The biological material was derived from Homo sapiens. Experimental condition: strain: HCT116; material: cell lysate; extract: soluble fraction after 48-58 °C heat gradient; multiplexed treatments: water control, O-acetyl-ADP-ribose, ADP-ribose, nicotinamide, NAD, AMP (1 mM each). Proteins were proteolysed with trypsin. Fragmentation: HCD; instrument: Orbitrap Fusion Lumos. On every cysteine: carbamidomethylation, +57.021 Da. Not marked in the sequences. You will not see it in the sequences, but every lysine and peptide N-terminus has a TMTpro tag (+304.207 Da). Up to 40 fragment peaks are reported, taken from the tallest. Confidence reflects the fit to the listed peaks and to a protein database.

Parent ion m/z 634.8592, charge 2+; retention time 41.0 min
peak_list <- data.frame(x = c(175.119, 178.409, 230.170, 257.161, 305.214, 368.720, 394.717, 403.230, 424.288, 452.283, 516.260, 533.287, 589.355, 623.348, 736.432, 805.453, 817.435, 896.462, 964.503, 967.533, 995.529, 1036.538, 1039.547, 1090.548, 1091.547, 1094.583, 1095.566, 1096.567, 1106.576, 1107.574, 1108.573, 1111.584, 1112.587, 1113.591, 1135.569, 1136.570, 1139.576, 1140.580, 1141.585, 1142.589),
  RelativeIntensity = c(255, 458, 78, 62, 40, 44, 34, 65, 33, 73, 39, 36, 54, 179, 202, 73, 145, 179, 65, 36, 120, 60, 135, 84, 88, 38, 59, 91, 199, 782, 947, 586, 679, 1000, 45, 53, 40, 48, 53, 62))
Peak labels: y1+ (175.119), b4+ (736.432), b3+ (623.348), b5+ (896.462), y7+ (817.435), b6+ (995.529), b1+ (452.283), y2-NH3+ (257.161), whole tag (305.214), y4-NH3+ (516.260), a6+ (967.533), y4+ (533.287), a1+ (424.288)
Top hit: FGNICVVR
Confidence in the match: very high
Molecular formula: C50[13C]7H94N14[15N]2O14S; Calculated mass: 1267.7032 Da; Precursor mass error: +0.5 ppm; Share of listed intensity explained: 19%; Backbone bonds with an ion: 6 of 7; Protein match: Splicing factor 3B subunit 3 (SF3B3, Q15393); Location: 1050-1057; Organism: Homo sapiens; Order not shown by the fragments: G2-N3